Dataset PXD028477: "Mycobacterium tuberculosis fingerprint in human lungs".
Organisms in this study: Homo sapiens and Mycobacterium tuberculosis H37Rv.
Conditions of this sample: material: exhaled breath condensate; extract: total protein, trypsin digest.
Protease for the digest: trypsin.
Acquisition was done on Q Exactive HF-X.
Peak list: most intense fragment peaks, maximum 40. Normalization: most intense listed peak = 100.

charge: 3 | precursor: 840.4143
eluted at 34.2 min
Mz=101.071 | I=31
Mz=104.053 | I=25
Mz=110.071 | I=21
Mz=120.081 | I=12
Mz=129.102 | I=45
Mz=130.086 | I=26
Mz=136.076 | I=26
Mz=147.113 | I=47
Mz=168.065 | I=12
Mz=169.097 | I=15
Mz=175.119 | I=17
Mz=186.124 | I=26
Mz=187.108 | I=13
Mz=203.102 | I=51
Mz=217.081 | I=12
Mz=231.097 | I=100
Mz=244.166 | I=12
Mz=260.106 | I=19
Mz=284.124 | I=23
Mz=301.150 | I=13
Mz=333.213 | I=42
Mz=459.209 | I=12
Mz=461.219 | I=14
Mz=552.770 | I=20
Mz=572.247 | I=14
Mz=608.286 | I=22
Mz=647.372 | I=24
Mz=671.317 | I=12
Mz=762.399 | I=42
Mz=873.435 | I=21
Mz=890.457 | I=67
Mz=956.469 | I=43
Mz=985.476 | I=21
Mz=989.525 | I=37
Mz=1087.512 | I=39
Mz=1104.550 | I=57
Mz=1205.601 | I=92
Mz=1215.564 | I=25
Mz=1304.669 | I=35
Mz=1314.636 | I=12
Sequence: TEIDK[Carbamidomethyl]PSQMQVTDVQDNSISVK
Est. probability: 70%
Neutral mass: 2518.221 Da
Peaks accounted for: 231.10 [b2]; 1205.60 [y11]; 890.46 [y8]; 1104.55 [y10]; 203.10 [a2]; 147.11 [y1]; 129.10 [y1-18]; 956.47 [b8]; 333.21 [y3]; 762.40 [y7]; 1087.51 [b9]; 989.53 [y9]; 1304.67 [y12]; 101.07 [imm Q]; 130.09 [y1-17]; 104.05 [imm M]; 1215.56 [b10]; 647.37 [y6]; 608.29 [b10^2+]; 873.44 [y8-17]; 260.11 [internal QM]; 169.10 [internal SV-18]; 572.25 [internal PSQMQ]; 301.15 [internal DK[Carbamidomethyl]]; 187.11 [internal SV]; 217.08 [internal TD]; 1314.64 [b11]; 459.21 [b4]; 671.32 [internal PSQMQV]